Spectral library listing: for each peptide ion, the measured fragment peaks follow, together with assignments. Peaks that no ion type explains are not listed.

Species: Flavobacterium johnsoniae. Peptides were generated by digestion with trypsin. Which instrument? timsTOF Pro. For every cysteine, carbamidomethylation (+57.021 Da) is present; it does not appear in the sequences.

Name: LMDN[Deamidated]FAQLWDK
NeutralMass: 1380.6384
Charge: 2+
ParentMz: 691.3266
mz_array: [262.138,448.216,475.184,671.343,693.294,760.398,1022.509,1137.519]
intensity_array: [6,10,17,9,6,17,10,100]
assignment: ["y2+","y3+","b4+","y5-H2O+","b6+","y6+","y8+","y9+"]
Assignment confidence: 98%

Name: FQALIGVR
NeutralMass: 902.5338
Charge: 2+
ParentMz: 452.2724
mz_array: [274.185,276.135,313.197,314.179,331.205,347.168,444.294,557.377,628.413,739.442,756.473]
intensity_array: [4,10,6,4,14,8,22,6,100,24,19]
assignment: ["y2+","b2+","y3-H2O+","y3-NH3+","y3+","b3+","y4+","y5+","y6+","y7-NH3+","y7+"]
Assignment confidence: 99%

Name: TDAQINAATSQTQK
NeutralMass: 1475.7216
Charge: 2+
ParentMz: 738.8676
mz_array: [242.149,258.146,288.116,376.220,416.175,474.739,501.269,504.280,529.262,586.309,591.307,622.328,630.834,643.309,692.357,697.319,714.343,729.854,763.396,785.380,834.430,869.411,930.472,931.451,948.473,1061.556,1476.734]
intensity_array: [3,4,9,3,46,3,10,10,23,4,9,5,4,14,36,5,29,5,28,4,43,5,3,18,100,53,72]
assignment: ["QI internal","y2-NH3+","b3+","y3+","b4+","y9++","a5+","y4+","b5+","y11-H2O++","y5+","y12-NH3++","y12++","b6+","y6+","b7-NH3+","b7+","p-H2O++","y7+","b8+","y8+","b9-NH3+","y9-H2O+","y9-NH3+","y9+","y10+","p+"]
Assignment confidence: 99%

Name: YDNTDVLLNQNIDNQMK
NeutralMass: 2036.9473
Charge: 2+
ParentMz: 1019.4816
mz_array: [388.204,393.142,441.273,476.179,520.255,591.207,609.212,635.285,690.279,691.256,708.277,748.366,793.377,804.345,821.364,844.385,862.414,906.463,934.453,990.454,1048.496,1049.496,1104.510,1217.593,1330.672,1429.750]
intensity_array: [14,9,19,8,34,23,39,39,7,35,61,21,8,58,100,9,37,12,56,10,7,8,77,68,67,8]
assignment: ["y3-H2O+","b3+","DVLL internal","b4-H2O+","y4+","b5-H2O+","b5+","y5+","b6-H2O+","b6-NH3+","b6+","y6+","a7+","b7-NH3+","b7+","y7-H2O+","y7+","a8+","b8+","y8+","b9+","b9+ M+1","y9+","y10+","y11+","y12+"]
Assignment confidence: 99%

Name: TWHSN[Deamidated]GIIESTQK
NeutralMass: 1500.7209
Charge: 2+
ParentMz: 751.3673
mz_array: [425.194,463.252,607.802,684.276,700.840,797.365,818.456,910.449,1059.528,1077.536,1227.545,1501.727]
intensity_array: [14,6,38,6,7,1,3,3,3,5,2,100]
assignment: ["b3+","y4+","y11++","b6+","y12++","b7+","y7+","b8+","y10-H2O+","y10+","b11+","p+"]
Assignment confidence: 90%